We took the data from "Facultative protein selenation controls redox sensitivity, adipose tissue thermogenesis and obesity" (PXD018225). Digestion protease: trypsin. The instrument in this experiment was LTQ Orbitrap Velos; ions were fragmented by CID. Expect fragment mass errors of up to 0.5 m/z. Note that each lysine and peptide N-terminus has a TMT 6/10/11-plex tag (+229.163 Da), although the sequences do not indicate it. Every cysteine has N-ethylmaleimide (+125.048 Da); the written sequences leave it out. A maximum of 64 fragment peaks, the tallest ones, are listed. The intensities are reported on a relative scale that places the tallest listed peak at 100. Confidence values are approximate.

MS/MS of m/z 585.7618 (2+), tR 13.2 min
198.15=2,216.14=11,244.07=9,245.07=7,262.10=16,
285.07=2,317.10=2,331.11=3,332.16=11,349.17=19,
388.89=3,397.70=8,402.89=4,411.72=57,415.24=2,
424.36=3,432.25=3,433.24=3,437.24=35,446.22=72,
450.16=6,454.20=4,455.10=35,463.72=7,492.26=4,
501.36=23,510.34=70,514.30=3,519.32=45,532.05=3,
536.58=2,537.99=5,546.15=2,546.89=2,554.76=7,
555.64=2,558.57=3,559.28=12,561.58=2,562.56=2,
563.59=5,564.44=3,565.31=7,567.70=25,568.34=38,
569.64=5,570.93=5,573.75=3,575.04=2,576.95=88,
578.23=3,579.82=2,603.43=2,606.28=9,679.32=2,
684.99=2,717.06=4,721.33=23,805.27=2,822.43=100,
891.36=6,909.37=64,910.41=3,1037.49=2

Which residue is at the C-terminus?
Aspartate [D].

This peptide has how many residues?
8 amino acid residues.

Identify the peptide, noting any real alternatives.
- DFNDTSQD (firm, 99%)

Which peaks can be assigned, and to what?
y2-H2O = 244.07 | y2 = 262.10 | y3-H2O = 331.11 | y3-NH3 = 332.16 | y3 = 349.17 | y4-H2O = 432.25 | y4-NH3 = 433.24 | y4 = 450.16 | b2 = 492.26 | y5 = 565.31 | parent-H2O^2+ = 576.95 | a3 = 578.23 | b3 = 606.28 | y6 = 679.32 | b4 = 721.33 | b5-NH3 = 805.27 | b5 = 822.43 | b6-H2O = 891.36 | b6 = 909.37 | b6 isotope = 910.41 | b7 = 1037.49